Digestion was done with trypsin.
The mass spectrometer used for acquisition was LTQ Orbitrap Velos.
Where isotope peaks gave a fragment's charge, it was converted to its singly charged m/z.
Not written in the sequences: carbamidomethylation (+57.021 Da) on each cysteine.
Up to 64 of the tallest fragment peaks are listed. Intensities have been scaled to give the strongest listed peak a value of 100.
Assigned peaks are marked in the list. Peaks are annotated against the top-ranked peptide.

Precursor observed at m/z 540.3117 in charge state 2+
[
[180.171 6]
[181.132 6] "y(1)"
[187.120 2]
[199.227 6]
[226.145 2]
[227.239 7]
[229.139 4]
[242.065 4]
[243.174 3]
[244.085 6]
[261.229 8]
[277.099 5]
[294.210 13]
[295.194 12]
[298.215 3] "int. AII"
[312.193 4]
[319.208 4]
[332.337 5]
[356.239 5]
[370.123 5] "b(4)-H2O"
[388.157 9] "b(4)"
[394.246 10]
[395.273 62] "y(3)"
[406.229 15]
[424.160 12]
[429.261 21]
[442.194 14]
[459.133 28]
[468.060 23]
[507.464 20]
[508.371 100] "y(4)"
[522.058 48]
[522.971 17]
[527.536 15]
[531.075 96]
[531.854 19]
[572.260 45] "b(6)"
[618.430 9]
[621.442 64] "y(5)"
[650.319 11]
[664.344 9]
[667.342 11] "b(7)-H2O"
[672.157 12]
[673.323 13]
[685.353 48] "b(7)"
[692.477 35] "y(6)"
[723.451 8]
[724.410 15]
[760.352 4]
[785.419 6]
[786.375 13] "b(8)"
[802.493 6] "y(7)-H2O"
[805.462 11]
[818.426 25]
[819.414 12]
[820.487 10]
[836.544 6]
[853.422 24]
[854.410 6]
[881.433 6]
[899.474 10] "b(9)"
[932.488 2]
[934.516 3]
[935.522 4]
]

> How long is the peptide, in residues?
10 residues in total.

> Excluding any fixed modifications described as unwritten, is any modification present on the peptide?
Reportable modification: yes; a heavy SILAC label on R10.

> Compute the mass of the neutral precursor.
By the relation M = (m/z − 1.00728) × 2, M is 1078.609 Da.

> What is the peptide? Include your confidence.
GSDQAIITLR[+6.0201]
Estimated confidence: very high, 98%
Runners-up: n/a

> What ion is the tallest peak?
The ion observed at m/z 508.371 is y(4). It represents the last 4 residues (ITLR), charge 1+.

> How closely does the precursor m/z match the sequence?
The theoretical m/z is 540.3112, which gives an error of +1.0 ppm.